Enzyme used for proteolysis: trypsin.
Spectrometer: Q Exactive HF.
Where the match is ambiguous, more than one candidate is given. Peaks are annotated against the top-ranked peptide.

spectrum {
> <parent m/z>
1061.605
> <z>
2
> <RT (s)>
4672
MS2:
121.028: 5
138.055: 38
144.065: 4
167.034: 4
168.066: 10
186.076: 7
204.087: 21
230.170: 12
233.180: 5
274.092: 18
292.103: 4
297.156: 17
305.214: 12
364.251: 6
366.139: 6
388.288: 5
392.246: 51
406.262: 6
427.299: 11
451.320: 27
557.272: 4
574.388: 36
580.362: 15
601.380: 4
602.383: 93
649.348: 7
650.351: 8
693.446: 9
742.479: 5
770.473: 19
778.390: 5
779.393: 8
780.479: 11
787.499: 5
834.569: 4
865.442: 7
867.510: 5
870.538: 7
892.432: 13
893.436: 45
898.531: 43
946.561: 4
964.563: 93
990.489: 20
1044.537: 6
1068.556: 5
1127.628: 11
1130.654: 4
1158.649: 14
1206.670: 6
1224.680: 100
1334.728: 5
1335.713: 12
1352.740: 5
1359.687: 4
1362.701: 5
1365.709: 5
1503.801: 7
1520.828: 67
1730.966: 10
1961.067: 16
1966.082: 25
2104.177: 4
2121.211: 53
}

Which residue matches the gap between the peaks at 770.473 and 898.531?
The gap comes to 128.058. The residue that fits is glutamine (Q), residue mass 128.059.

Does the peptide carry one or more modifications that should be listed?
Yes. Modification entry: a TMTpro tag on the N-terminus and a TMTpro tag on K14.

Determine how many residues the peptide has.
Length: 14 residues.

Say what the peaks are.
297.156 (internal PAQ), 305.214 (cleaved tag), 364.251 (a1), 392.246 (b1), 451.320 (y1), 557.272 (internal PAQPY), 574.388 (a3), 580.362 (y2), 602.383 (b3), 693.446 (y3), 742.479 (a5), 770.473 (b5), 780.479 (y4), 867.510 (y5), 870.538 (a6), 898.531 (b6), 946.561 (y6-H2O), 964.563 (y6), 1127.628 (y7), 1130.654 (a8), 1158.649 (b8), 1206.670 (y8-H2O), 1224.680 (y8), 1334.728 (y9-H2O), 1335.713 (y9-NH3), 1352.740 (y9), 1503.801 (y11-NH3), 1520.828 (y11), 1730.966 (y13)

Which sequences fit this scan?
- (tmtpro)-SPIPAQPYPSSLEK(tmtpro)	high

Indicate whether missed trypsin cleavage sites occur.
No missed sites.

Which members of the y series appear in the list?
y1, y2, y3, y4, y5, y6, y7, y8, y9, y11 and y13.